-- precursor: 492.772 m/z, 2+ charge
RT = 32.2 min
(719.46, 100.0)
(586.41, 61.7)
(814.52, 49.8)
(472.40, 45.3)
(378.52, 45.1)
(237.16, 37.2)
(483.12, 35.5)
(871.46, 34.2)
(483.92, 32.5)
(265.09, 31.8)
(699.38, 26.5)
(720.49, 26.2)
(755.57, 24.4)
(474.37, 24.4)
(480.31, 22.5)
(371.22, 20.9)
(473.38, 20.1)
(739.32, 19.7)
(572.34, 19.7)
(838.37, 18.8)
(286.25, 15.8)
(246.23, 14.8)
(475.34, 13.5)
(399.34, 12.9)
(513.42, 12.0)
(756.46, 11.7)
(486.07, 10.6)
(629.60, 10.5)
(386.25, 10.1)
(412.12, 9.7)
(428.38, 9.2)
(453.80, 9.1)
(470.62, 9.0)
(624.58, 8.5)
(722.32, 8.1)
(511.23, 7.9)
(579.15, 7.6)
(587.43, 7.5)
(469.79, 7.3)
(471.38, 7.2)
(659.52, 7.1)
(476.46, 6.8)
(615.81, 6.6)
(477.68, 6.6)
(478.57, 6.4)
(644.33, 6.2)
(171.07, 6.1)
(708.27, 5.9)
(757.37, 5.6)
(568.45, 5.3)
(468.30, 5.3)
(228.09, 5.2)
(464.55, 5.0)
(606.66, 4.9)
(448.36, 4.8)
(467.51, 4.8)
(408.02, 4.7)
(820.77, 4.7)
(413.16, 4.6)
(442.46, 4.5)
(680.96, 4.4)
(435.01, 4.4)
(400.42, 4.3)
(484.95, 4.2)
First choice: LGDINPEVK
Conf.: very high
Other contenders: none close
PTMs: none
Formula: C43H73N11O15
Calculated monoisotopic mass: 983.5288 Da
Matched intensity: 33%
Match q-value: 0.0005
Neutral mass: 983.529 Da
Labelled peaks:
- b2, 171.07
- y2, 246.23
- b3, 286.25
- b4, 399.34
- b4 13C, 400.42
- y4, 472.40
- b5, 513.42
- y5-H2O, 568.45
- y5, 586.41
- y5 13C, 587.43
- y6, 699.38
- b7, 739.32
- y7, 814.52
- b8, 838.37
- y8, 871.46

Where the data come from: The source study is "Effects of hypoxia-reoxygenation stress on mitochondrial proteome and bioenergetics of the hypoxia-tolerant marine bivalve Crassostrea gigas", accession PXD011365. The sample originates from Magallana gigas. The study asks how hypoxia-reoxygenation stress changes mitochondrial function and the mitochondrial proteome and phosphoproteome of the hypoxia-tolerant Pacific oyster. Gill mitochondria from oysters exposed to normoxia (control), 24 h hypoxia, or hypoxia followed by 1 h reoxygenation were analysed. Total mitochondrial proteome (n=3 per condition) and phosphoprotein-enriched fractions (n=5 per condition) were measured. Conditions of this sample: material: gill mitochondria. The sample was digested using trypsin. For these spectra the fragmentation method was CID. Fragment masses are of low resolution, good to about 0.5 m/z.